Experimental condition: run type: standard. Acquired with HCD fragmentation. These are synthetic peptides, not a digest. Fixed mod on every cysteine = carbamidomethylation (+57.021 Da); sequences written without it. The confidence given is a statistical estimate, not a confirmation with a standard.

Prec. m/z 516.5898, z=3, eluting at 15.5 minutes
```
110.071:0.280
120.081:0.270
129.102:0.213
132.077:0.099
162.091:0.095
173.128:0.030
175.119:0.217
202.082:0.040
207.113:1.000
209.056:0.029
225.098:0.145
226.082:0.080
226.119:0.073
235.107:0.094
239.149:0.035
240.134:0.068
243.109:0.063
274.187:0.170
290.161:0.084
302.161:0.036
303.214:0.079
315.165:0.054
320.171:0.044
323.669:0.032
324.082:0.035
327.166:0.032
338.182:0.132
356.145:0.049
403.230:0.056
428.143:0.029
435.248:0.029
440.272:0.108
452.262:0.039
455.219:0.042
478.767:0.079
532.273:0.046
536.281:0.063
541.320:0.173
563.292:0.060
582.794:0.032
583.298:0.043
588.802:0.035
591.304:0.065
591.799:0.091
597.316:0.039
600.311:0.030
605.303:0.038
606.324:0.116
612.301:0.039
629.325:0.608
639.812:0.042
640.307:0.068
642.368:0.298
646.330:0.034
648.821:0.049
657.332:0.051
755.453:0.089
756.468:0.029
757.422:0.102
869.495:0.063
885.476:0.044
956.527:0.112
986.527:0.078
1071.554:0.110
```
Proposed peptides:
#1 SFNQDSNLTTHKR (0.99)
Calculated mass: 1546.7488 Da
Precursor mass error: -0.8 ppm
Matched intensity: 53%
Residues whose order the peaks leave open: S1-F2
Fragment ions: 110.071 = imm(H); 120.081 = imm(F); 175.119 = y1; 202.082 = int(SN); 207.113 = a2; 235.107 = b2; 243.109 = int(NQ); 303.214 = y2; 315.165 = int(SNL); 435.248 = y7^2; 440.272 = y3; 478.767 = y8^2; 536.281 = y9^2; 541.320 = y4; 591.304 = y10-18^2; 591.799 = y10-17^2; 600.311 = y10^2; 642.368 = y5; 648.821 = y11-17^2; 657.332 = y11^2; 755.453 = y6; 869.495 = y7; 956.527 = y8; 1071.554 = y9